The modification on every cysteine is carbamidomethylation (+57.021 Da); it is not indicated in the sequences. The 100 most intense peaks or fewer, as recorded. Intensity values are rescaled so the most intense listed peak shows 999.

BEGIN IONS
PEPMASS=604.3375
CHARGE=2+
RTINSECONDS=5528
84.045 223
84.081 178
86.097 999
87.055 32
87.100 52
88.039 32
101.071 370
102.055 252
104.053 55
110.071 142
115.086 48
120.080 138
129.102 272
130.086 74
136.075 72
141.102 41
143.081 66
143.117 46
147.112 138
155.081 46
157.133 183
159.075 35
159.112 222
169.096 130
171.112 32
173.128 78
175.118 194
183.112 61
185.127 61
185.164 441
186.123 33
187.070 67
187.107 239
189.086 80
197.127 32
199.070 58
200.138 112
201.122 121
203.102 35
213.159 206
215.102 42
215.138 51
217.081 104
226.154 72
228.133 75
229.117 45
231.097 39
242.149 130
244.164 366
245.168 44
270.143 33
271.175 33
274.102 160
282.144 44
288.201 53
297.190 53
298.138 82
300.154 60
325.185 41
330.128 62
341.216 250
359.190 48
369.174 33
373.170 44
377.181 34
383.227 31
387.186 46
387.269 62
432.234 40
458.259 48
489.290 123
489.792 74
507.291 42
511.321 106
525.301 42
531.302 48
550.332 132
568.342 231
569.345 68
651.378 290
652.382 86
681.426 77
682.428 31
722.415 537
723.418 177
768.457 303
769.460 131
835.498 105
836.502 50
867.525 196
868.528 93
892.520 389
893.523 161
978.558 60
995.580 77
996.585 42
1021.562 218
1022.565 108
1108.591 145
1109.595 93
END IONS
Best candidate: VSEGLATYVLR
ID confidence: almost certain
Monoisotopic mass: 1206.6608 Da; Precursor mass error: -0.3 ppm; Explained intensity: 46%; Cleavages seen: 10 of 10; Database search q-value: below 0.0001; Protein's organism: Sparus aurata; Order taken from the database: none
Assigned peaks: 84.045 [immonium E-H2O] | 86.097 [immonium L/I] | 87.100 [immonium L/I M+1] | 102.055 [immonium E] | 136.075 [immonium Y] | 159.112 [a2] | 169.096 [b2-H2O] | 175.118 [y1] | 187.107 [b2] | 242.149 [GLA internal] | 271.175 [y2-NH3] | 274.102 [SEG internal] | 282.144 [EGL-H2O internal] | 288.201 [y2] | 298.138 [b3-H2O] | 300.154 [EGL internal] | 373.170 [b4] | 387.186 [SEGL internal] | 387.269 [y3] | 550.332 [y4] | 651.378 [y5] | 652.382 [y5 M+1] | 722.415 [y6] | 723.418 [y6 M+1] | 835.498 [y7] | 836.502 [y7 M+1] | 892.520 [y8] | 893.523 [y8 M+1] | 1021.562 [y9] | 1022.565 [y9 M+1] | 1108.591 [y10] | 1109.595 [y10 M+1]
Apparently also in the isolation window: VLQVSIGPGLPK (2+), giving 147.112 [y1] | 213.159 [b2] | 244.164 [y2] | 341.216 [b3] | 511.321 [y5] | 568.342 [y6] | 681.426 [y7] | 768.457 [y8] | 867.525 [y9] | 995.580 [y10]

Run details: Material from Sparus aurata was analysed. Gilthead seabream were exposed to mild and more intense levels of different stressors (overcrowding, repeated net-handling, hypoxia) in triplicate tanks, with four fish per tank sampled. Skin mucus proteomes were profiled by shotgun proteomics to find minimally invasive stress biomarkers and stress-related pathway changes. Conditions of this sample: material: skin mucus; treatment: hypoxia. Digest: trypsin. Instrument of acquisition: Q Exactive.